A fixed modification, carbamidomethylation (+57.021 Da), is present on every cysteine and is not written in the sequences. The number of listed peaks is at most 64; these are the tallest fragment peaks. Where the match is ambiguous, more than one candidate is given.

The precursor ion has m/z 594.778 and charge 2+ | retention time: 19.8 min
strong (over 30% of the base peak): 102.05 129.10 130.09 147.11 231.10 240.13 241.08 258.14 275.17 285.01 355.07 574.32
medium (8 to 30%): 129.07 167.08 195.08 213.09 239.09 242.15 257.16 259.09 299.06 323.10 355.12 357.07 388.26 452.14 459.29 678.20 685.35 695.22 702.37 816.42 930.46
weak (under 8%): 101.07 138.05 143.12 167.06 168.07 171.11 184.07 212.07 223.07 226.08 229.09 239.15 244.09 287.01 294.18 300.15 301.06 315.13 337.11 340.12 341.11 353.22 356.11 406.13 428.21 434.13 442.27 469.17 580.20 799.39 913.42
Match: EENNQDALQK
P(correct): 99%
Modified residues: none
Calculated mass: 1187.5418 Da
Intensity explained: 60%
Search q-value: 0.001
From protein: Large ribosomal subunit protein bL17 (rplQ, P20277)
Protein positions: 73-82
Observed mass: 1187.541 Da
Specificity: one end was not made by the enzyme
Stretches of unproven order: none
Peak labels:
* 101.07 = imm. Q
* 102.05 = a1
* 129.10 = y1-H2O
* 130.09 = y1-NH3
* 147.11 = y1
* 226.08 = EN-H2O internal
* 229.09 = NN internal
* 231.10 = a2
* 241.08 = b2-H2O
* 242.15 = LQ internal
* 244.09 = EN internal
* 257.16 = y2-H2O
* 258.14 = y2-NH3
* 259.09 = b2
* 275.17 = y2
* 300.15 = DAL internal
* 315.13 = QDA internal
* 355.12 = b3-H2O
* 388.26 = y3
* 428.21 = QDAL internal
* 442.27 = y4-NH3
* 459.29 = y4
* 469.17 = b4-H2O
* 574.32 = y5
* 685.35 = y6-NH3
* 702.37 = y6
* 799.39 = y7-NH3
* 816.42 = y7
* 930.46 = y8

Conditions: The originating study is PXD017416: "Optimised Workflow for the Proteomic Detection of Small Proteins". The sample was taken from Bacillus subtilis subsp. subtilis str. 168. Recorded for this sample: strain: 168 trp+; material: cells (intracellular proteins); extract: Lys-C digest; method: Q Exactive, HCD. Fragmentation used: HCD.